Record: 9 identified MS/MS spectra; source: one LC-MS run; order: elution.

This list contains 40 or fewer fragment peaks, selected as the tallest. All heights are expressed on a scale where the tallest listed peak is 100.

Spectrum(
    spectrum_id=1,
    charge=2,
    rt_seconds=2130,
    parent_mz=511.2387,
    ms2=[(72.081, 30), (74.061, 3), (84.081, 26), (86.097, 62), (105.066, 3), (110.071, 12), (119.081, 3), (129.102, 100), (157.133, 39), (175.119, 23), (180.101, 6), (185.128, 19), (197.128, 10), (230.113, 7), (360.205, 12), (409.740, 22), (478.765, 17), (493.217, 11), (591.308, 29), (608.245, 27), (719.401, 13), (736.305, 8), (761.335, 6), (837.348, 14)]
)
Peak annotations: y1 +R 175.119 | y4 +ASC(cam) 493.217 | y5 +D 608.245 | y6 +Q 736.305 | y7 +T 837.348 | b2 +AL 185.128 | a2 157.133 | internal-TQ 230.113 | imm T 74.061 | imm L/I 86.097
Rank 1: ALTQDASC(cam)R, 99%
PTMs: carbamidomethylation on C8 | Precursor error: -2.9 ppm | Bonds covered: 5 of 8 | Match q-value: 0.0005 | Taxon: Pseudomonas putida

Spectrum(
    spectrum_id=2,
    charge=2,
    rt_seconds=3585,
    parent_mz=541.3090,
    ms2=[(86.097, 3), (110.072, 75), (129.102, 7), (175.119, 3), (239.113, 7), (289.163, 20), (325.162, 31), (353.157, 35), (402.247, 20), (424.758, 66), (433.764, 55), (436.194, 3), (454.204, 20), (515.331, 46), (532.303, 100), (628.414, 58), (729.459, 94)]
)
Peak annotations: y1 +R 175.119 | y3 +GG 289.163 | y4 +I 402.247 | y5 +I 515.331 | y6 +I 628.414 | y7 +T 729.459 | y8(2+) +H 433.764 | b4 353.157 | b5 +T 454.204 | y8-H2O(2+) 424.758 | b5-H2O 436.194 | a4 325.162 | precursor-H2O(2+) 532.303 | internal-HT 239.113 | imm L/I 86.097 | imm H 110.072
Rank 1: SGAHTIIIGGR, 99%
PTMs: none | Precursor error: -0.5 ppm | Bonds covered: 7 of 10 | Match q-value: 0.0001 | Taxon: Pseudomonas putida

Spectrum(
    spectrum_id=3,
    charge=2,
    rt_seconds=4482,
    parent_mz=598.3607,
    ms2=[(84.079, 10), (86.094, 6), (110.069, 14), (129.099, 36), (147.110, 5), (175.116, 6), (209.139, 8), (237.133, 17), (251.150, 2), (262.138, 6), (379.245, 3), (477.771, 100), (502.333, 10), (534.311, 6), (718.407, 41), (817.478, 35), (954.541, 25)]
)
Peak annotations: y1 +R 175.116 | y4 +TIL 502.333 | y6 +TD 718.407 | y7 +V 817.478 | y8 +H 954.541 | y8(2+) 477.771 | y9(2+) +I 534.311 | b3 +KIH 379.245 | internal-HV-CO 209.139 | internal-HV 237.133 | internal-IH 251.150 | imm L/I 86.094 | imm H 110.069
Rank 1: KIHVTDTILR, 99%
PTMs: none | Precursor error: -1.3 ppm | Bonds covered: 6 of 9 | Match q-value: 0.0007 | Taxon: Pseudomonas putida

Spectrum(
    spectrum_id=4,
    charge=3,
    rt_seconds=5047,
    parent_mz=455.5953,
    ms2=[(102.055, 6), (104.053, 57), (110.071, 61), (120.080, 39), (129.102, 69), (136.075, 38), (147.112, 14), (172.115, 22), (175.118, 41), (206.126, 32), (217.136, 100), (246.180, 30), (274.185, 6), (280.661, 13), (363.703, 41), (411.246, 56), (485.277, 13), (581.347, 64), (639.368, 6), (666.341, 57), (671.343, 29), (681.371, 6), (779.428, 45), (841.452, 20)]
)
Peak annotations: y1 +R 175.118 | y2 +V 274.185 | y3 +H 411.246 | y3(2+) 206.126 | y5 +GI 581.347 | y11(2+) 639.368 | b6 671.343 | b8 +LG 841.452 | imm E 102.055 | imm H 110.071
Rank 1: SGLREQLGIHVR, 99%
PTMs: none | Precursor error: -3.2 ppm | Bonds covered: 7 of 11 | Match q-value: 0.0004 | Taxon: Pseudomonas putida

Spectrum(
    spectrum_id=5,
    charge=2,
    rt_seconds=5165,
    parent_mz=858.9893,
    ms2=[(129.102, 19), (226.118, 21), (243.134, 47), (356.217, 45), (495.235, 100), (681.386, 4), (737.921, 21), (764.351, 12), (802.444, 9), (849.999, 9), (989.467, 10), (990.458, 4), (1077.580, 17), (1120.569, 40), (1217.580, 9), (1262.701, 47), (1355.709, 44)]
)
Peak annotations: y10 1077.580 | y12 +GK 1262.701 | y13(2+) +V 681.386 | y14(2+) +L 737.921 | y15(2+) +E 802.444 | b2 +IE 243.134 | b3 +L 356.217 | y1-H2O 129.102
Rank 1: IELVGKDGSTTVLKEK, 90%
PTMs: none | Precursor error: -1.7 ppm | Bonds covered: 5 of 15 | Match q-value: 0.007 | Taxon: Pseudomonas putida

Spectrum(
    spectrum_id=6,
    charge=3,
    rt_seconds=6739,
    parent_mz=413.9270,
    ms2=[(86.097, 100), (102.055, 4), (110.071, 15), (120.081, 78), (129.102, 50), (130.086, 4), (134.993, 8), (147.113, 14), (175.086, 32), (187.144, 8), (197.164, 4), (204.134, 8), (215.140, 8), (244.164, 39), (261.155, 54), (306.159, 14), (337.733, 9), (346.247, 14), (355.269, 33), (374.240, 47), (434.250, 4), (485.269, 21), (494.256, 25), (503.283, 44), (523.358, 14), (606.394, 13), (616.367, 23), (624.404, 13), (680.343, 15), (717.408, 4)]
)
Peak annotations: y1 +K 147.113 | y2 +G 204.134 | y3 +G 261.155 | y4 +L 374.240 | y5 +E 503.283 | y6 +L 616.367 | y7 +T 717.408 | b3 +KII 355.269 | b5 +PA 523.358 | b6 +T 624.404 | y1-H2O 129.102 | y1-NH3 130.086 | y5-H2O 485.269 | y9-H2O(2+) 434.250 | b6-H2O 606.394 | internal-TL-CO 187.144 | internal-TL 215.140 | imm L/I 86.097 | imm E 102.055
Rank 1: KIIPATLELGGK, 85% or KLIPATLELGGK, 10%
PTMs: none | Precursor error: -0.5 ppm | Bonds covered: 8 of 11 | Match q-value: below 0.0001 | Taxon: Pseudomonas putida

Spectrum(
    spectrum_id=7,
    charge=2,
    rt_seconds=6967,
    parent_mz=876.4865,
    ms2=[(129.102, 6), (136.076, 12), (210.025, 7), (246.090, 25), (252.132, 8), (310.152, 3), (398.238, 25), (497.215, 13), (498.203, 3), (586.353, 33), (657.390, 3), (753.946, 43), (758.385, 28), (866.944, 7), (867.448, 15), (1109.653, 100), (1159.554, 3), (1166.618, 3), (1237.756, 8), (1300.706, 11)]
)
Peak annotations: y6 586.353 | y7 +A 657.390 | y11 1109.653 | y12 +K 1237.756 | y15(2+) +PTA 753.946 | b2 +MN 246.090 | b11 1166.618 | y1-H2O 129.102 | b5-H2O 497.215 | b5-NH3 498.203 | internal-PTAK 398.238
Rank 1: MNPTAKPELLAPAGTLK, 90%
PTMs: none | Precursor error: -3.8 ppm | Bonds covered: 5 of 16 | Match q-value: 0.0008

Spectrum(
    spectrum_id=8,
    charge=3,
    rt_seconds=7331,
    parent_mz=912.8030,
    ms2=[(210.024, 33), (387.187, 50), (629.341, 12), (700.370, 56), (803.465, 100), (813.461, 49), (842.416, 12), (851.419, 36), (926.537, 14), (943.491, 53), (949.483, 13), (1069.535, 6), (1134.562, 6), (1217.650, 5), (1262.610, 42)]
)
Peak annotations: y6 629.341 | y7 +A 700.370 | y8 +I 813.461 | y9 +L 926.537 | y12 +SGF 1217.650 | y18(2+) 943.491 | y20(2+) +HD 1069.535 | b8 851.419 | b12 1262.610 | internal-EKE 387.187
Rank 1: IVSAVEHDPQGEKESGFLIAANPATR, 90%
PTMs: none | Precursor error: -0.3 ppm | Bonds covered: 8 of 25 | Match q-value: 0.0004 | Taxon: Pseudomonas putida

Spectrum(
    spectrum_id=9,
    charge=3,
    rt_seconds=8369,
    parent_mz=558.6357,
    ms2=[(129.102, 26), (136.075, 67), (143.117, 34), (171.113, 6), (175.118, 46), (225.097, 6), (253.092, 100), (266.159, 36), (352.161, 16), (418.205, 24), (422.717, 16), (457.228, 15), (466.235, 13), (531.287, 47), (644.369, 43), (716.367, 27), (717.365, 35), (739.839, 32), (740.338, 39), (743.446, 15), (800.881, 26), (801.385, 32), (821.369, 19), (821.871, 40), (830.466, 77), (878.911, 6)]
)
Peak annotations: y1 +R 175.118 | y4 +GGE 418.205 | y5 +L 531.287 | y6 +L 644.369 | y7 +V 743.446 | y8 +S 830.466 | b2 +DH 253.092 | b3 +V 352.161 | b7(2+) 422.717 | b8(2+) +S 466.235 | b8-H2O(2+) 457.228 | a2 225.097 | internal-LG-CO 143.117 | internal-LG 171.113
Rank 1: DHVLELHSVLLGGER, 99%
PTMs: none | Precursor error: -2.6 ppm | Bonds covered: 8 of 14 | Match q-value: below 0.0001 | Taxon: Pseudomonas putida

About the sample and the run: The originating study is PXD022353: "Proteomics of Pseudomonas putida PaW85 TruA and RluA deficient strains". The sample comes from Pseudomonas putida KT2440. Recorded for this sample: strain: PaW85 (KT2440 isogenic); material: whole cells; genotype: wild type; medium: M9 glucose + casamino acids; time: mid-log phase. The protease here was trypsin. The experiment used LTQ Orbitrap XL as its mass spectrometer.